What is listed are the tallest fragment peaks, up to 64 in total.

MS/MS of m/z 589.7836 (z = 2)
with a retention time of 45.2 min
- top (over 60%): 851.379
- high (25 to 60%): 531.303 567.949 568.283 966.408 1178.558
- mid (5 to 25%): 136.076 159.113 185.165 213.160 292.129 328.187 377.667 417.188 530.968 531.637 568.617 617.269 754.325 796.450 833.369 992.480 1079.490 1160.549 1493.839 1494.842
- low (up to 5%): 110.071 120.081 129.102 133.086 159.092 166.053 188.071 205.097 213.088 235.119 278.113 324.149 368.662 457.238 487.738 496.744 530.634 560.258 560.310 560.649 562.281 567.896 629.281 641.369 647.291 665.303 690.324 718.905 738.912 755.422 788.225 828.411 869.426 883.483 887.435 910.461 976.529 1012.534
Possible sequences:
  VLDPHTSHSW: very high, 99%
PTMs: none; Molecular formula: C53H75N15O16; Calculated mass: 1177.5516 Da; Share of listed intensity explained: 47%; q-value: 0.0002; Protein: Lysine-specific demethylase 3B (KDM3B, Q7LBC6); Protein positions: 1375-1384; Species: Homo sapiens; Order not fixed by the main ion series: T6-H8
Peak identities:
imm H 110.071
imm W 159.092
a2 185.165
y1 205.097
b2 213.160
y2 292.129
b3 328.187
y6-H2O++ 368.662
y6++ 377.667
y7-H2O++ 417.188
b9++ 487.738
int(PHTSH) 560.258
y5 617.269
int(PHTSHS) 647.291
y6 754.325
y7-H2O 833.369
y7 851.379
b8-H2O 869.426
b8 887.435
y8 966.408
y9 1079.490
prec 1178.558

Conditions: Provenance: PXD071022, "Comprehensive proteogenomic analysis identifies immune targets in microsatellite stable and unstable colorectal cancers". In terms of species, the sample is from Homo sapiens. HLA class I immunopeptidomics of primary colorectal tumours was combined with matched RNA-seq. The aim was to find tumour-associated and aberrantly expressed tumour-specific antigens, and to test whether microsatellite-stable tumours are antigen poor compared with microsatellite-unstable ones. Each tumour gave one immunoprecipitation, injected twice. Sample conditions: material: primary tumor tissue (colon); clinical group: gastrointestinal stromal tumor; extract: HLA class I peptides (W6/32 immunoprecipitation). Digestion protocol: none (no protease). Instrument: Orbitrap Ascend.